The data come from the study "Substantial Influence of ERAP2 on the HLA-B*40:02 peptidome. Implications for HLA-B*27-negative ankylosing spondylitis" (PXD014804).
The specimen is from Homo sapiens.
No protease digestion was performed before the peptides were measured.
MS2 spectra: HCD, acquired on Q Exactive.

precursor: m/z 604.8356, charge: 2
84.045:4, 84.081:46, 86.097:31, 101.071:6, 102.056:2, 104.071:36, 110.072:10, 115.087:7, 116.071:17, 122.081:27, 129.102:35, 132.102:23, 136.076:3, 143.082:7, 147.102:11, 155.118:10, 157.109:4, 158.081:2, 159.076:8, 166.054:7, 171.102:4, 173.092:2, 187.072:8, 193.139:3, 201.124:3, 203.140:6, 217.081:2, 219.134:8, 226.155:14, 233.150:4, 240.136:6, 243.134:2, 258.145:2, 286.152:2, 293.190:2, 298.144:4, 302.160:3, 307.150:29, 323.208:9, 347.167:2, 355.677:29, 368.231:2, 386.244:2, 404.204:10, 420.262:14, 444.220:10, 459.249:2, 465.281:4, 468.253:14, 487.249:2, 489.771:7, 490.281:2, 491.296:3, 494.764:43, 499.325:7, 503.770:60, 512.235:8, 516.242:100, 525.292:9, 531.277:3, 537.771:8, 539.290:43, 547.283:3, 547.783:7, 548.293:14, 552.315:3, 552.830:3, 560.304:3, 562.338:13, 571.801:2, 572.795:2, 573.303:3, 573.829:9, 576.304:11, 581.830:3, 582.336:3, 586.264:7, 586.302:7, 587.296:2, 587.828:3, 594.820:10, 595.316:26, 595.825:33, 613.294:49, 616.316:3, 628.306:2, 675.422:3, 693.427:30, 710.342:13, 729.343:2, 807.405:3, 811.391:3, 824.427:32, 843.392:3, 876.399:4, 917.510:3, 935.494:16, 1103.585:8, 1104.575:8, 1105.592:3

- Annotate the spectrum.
  immonium E-H2O = 84.045 | immonium K-NH3 = 84.081 | immonium L/I = 86.097 | immonium E = 102.056 | int AA-CO = 115.087 | y1 = 132.102 | int AA = 143.082 | y2 = 203.140 | int PK = 226.155 | b2 = 286.152 | b5-H2O 2+ = 298.144 | b5 2+ = 307.150 | int PPK = 323.208 | b6-NH3 2+ = 347.167 | b6 2+ = 355.677 | int PKAA = 368.231 | b7 2+ = 404.204 | int PPPK = 420.262 | b8-H2O 2+ = 459.249 | int PPKAA = 465.281 | b8 2+ = 468.253 | int PPPKA = 491.296 | b9-H2O 2+ = 494.764 | y5 = 499.325 | b9 2+ = 503.770 | b4 = 516.242 | b10 2+ = 539.290 | int PPPKAA = 562.338 | precursor-H2O 2+ = 595.825 | b5 = 613.294 | y7 = 693.427 | b6 = 710.342 | b7 = 807.405 | b8 = 935.494

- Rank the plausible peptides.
  1. RETEPPPKAAL [near certain]

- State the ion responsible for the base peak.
  m/z 516.242 is assigned as b4, that is, the first 4 residues (RETE), charge 1+.

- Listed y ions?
  y1, y2, y5 and y7.

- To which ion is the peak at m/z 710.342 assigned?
  m/z 710.342 is identified as b6, representing the first 6 residues (RETEPP), charge 1+.